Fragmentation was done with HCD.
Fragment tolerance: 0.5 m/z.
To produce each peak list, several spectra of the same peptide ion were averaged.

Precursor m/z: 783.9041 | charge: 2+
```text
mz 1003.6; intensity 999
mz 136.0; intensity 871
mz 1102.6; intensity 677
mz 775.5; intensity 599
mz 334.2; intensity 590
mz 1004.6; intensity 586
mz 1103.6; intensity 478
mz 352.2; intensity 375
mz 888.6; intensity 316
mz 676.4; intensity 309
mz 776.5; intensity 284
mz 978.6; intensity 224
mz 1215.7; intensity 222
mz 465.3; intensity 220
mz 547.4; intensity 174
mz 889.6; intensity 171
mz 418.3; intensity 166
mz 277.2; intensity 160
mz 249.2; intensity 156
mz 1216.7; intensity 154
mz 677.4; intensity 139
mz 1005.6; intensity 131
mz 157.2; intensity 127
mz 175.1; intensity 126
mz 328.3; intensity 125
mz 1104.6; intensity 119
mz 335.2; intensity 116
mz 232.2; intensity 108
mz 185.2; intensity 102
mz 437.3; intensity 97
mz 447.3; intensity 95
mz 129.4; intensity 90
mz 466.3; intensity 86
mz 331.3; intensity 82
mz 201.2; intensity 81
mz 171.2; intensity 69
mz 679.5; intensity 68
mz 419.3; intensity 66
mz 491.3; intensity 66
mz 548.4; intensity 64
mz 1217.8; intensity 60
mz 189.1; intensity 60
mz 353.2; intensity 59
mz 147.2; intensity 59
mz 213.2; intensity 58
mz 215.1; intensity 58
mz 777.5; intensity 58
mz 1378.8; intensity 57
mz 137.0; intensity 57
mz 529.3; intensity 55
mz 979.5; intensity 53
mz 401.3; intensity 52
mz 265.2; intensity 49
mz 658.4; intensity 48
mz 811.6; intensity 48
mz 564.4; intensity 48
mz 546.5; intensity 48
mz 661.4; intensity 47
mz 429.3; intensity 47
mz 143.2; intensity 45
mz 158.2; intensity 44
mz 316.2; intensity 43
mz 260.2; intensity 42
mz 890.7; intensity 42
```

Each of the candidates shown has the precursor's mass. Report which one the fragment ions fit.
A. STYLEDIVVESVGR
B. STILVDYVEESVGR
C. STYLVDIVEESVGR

C, which is STYLVDIVEESVGR.

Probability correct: 0.99
Peak assignments: y1 at 175.1, y2 at 232.2, y3 at 331.3, y4 at 418.3, y5 at 547.4, y6 at 676.4, y7 at 775.5, y8 at 888.6, y9 at 1003.6, y10 at 1102.6, y11 at 1215.7, y12 at 1378.8, b2 at 189.1, b3 at 352.2, b4 at 465.3, b5 at 564.4, b6 at 679.5, y1-H2O at 157.2, y2-NH3 at 215.1, y4-NH3 at 401.3, y5-H2O at 529.3, y6-H2O at 658.4, b2-H2O at 171.2, b3-H2O at 334.2, b4-H2O at 447.3, b5-H2O at 546.5, b6-H2O at 661.4, a4 at 437.3, immonium Y at 136.0, b3 13C at 353.2, y4 13C at 419.3, b4 13C at 466.3, y5 13C at 548.4, y6 13C at 677.4, y7 13C at 776.5, y8 13C at 889.6, y9 13C at 1004.6, y10 13C at 1103.6, y11 13C at 1216.7